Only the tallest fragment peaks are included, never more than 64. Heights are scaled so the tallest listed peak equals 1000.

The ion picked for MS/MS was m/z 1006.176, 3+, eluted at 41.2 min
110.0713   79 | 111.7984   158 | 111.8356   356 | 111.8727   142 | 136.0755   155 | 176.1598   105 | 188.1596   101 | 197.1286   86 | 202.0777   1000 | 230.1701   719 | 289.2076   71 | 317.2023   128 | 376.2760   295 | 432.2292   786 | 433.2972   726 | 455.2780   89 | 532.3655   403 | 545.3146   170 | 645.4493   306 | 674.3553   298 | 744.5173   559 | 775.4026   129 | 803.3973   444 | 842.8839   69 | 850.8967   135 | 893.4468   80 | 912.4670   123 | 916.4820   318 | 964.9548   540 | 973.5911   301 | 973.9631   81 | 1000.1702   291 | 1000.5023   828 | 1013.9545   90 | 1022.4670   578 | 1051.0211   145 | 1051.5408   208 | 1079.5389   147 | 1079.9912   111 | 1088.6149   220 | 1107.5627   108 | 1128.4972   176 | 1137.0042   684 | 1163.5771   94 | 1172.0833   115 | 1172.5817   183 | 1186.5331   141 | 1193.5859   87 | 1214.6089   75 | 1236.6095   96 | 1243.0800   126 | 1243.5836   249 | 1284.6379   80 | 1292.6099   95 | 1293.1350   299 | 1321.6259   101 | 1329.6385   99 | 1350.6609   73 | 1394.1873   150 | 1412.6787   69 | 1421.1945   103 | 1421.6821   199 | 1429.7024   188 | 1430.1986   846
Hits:
#1 (tmt)-SDLEEIYNGSLNNLDDNDVLVGK(tmt), carrying a sodium ion in place of a proton (+21.982 Da) at an undetermined site | 90%
Neutral mass: 3015.506 Da
Identified fragments:
136.0755,immonium Y
230.1701,intact tag
289.2076,a1
317.2023,b1
376.2760,y1
432.2292,b2
433.2972,y2
532.3655,y3
545.3146,b3
645.4493,y4
674.3553,b4
744.5173,y5
775.4026,a5
803.3973,b5
912.4670,y15++
916.4820,b6
973.5911,y7
1000.1702,parent-H2O+++
1000.5023,parent-NH3+++
1051.0211,y17++
1079.5389,b7
1088.6149,y8
1107.5627,y18++
1163.5771,y19-NH3++
1172.0833,y19++
1172.5817,y19++ isotope
1193.5859,b8
1236.6095,y20++
1284.6379,y21-NH3++
1350.6609,y22++

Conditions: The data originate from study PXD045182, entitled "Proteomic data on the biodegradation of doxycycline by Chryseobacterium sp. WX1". Sample: Chryseobacterium sp. P567. Conditions of this sample: strain: WX1; material: cells; time: 24 h; medium: doxycycline degradation medium. Proteolytic enzyme: trypsin. Instrument: Orbitrap Exploris 480; fragmentation: HCD.